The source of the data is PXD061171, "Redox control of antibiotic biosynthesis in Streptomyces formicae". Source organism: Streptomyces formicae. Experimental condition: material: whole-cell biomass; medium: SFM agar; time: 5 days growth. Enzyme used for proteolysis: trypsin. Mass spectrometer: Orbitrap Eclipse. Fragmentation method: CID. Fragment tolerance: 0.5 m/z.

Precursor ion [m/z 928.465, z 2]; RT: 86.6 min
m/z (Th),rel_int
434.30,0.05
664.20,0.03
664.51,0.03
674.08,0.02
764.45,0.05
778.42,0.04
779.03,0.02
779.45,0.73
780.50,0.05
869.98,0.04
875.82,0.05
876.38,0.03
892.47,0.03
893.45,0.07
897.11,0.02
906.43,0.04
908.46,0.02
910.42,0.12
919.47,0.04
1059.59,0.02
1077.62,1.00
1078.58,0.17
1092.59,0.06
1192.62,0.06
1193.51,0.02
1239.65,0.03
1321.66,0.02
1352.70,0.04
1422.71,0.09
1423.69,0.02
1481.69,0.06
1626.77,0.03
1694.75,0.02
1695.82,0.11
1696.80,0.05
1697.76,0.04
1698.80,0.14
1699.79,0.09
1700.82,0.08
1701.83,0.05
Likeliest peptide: (tmtpro)-ETEDPSEFLESLR [99%]
Calculated mass: 1854.9172 Da; Intensity explained: 72%; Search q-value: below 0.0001; Protein match: GTP pyrophosphokinase (KY5_1297c, A0A291Q486); Species: Streptomyces formicae
Fragment annotation:
- 1077.62: y9
- 779.45: b4
- 1078.58: y9 isotope
- 1422.71: y12
- 893.45: y7
- 1481.69: b10
- 1092.59: b7
- 1192.62: y10
- 764.45: y6
- 434.30: b1
- 780.50: b4 isotope
- 919.47: p-H2O(2+)
- 1352.70: b9
- 1239.65: b8
- 876.38: b5
- 664.51: b3
- 1423.69: y12 isotope
- 1321.66: y11
- 1059.59: y9-H2O
- 1193.51: y10 isotope